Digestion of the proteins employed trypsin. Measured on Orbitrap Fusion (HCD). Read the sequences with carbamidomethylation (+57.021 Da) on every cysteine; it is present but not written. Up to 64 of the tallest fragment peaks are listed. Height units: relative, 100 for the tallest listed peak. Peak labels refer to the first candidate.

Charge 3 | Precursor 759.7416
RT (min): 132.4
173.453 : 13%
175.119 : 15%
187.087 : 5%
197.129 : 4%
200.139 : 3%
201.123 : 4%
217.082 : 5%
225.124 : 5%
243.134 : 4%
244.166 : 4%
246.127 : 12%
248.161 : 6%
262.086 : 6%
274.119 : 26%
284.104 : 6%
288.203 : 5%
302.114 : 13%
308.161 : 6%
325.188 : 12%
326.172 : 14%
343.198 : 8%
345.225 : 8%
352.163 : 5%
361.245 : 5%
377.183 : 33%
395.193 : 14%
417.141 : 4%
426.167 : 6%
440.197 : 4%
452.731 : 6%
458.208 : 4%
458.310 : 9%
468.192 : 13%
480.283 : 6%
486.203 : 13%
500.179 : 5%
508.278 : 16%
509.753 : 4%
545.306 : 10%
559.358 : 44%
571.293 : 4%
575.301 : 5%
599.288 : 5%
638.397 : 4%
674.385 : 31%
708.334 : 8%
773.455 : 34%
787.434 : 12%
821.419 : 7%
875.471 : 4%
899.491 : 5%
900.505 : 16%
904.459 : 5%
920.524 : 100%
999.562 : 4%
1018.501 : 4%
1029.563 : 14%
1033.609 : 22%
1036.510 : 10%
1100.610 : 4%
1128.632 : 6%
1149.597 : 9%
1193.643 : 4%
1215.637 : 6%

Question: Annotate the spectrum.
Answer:
175.12	y1
288.20	y2
345.23	y3
545.31	y5
787.43	y7
1029.56	y9
1128.63	y10
352.16	b3
708.33	b6
821.42	b7
1036.51	b9
1149.60	b10
575.30	b10++
904.46	b8-H2O
452.73	b8-H2O++
1018.50	b9-H2O
509.75	b9-H2O++

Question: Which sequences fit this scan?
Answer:
1) DVHIENLTNLVELLEAEGLR	confident